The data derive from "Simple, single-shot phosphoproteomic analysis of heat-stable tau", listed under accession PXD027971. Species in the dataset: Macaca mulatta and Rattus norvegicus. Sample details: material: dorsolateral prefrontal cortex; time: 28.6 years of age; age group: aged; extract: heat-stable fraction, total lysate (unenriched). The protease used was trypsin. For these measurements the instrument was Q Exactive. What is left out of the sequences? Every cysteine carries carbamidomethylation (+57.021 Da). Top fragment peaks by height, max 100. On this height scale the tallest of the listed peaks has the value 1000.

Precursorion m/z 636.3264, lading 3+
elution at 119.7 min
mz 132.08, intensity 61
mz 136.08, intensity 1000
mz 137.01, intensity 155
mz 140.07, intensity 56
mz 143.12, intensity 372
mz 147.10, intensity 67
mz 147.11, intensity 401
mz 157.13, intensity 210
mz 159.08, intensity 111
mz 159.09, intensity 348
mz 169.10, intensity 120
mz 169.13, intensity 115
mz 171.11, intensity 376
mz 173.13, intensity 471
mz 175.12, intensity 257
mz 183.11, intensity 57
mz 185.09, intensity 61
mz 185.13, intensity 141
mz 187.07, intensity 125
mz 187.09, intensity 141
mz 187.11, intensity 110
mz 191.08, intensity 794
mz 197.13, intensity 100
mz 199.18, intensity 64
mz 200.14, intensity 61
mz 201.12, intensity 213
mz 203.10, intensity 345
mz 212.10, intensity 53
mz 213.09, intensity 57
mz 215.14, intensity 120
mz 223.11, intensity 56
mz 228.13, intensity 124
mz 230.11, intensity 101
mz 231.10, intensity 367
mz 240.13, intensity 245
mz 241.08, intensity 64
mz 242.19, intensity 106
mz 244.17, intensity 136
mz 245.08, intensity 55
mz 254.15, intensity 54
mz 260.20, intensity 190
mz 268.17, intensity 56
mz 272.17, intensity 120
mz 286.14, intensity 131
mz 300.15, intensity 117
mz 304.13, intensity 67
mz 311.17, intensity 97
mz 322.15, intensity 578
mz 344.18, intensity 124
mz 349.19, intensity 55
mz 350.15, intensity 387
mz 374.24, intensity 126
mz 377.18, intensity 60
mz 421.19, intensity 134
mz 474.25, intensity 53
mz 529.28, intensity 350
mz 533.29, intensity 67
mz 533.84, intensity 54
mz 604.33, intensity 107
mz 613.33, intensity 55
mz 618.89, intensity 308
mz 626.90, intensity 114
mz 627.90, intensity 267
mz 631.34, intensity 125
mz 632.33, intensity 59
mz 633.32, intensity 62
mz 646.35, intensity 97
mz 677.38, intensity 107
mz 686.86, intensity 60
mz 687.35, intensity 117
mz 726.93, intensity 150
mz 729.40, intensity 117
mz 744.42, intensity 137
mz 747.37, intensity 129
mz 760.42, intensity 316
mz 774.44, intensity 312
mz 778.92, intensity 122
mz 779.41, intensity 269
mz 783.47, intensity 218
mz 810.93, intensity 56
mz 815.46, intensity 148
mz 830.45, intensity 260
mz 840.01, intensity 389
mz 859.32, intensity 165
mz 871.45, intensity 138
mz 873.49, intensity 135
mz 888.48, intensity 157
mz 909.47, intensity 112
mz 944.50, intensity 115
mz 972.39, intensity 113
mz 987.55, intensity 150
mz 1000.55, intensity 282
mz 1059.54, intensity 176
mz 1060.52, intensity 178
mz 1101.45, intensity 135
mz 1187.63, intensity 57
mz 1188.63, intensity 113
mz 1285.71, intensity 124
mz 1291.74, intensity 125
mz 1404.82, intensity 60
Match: YWALGQKDEALEQNIK via the M+1 peak (confidence 85%); YWALGQ(deam)KDEALEQNIK (confidence 5%)
The 1 Da shift has two readings: isotope or deamidation.
Mods: none; Calculated monoisotopic mass: 1904.9632 Da; Explained intensity: 27%
Fragment matches, assuming the first:
- 136.08: imm. Y
- 147.11: y_1
- 159.09: imm. W
- 242.19: y_2-18
- 260.20: y_2
- 322.15: a_2
- 350.15: b_2
- 374.24: y_3
- 421.19: b_3
- 613.33: y_5-18
- 631.34: y_5
- 686.86: y_12^2+
- 744.42: y_6
- 778.92: y_14^2+
- 779.41: y_14^2+ 13C
- 815.46: y_7
- 944.50: y_8
- 1059.54: y_9
- 1187.63: y_10
- 1188.63: y_10 13C